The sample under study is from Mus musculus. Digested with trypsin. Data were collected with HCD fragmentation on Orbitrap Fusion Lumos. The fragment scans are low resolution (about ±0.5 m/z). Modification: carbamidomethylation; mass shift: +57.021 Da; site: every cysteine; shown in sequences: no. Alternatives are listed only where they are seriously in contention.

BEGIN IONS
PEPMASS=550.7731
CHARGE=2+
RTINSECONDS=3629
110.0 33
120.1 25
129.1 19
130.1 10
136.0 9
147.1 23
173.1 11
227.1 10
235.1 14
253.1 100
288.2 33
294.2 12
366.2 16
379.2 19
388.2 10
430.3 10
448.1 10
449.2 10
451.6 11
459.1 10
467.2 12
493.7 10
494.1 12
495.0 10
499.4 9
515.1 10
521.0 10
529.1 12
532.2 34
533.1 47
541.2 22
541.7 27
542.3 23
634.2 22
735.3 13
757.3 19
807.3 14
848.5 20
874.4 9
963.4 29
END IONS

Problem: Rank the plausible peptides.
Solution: HDITPENFK
Confidence in the match: 0.99

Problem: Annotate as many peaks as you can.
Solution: b2 at 253.1; y8 at 963.4; parent-H2O++ at 541.7; imm. F at 120.1; y1 at 147.1; y5 at 634.2; y7 at 848.5; y1-H2O at 129.1; b3 at 366.2; b2-H2O at 235.1; b7 at 807.3; y6 at 735.3; b4 at 467.2; y2 at 294.2; b4-H2O at 449.2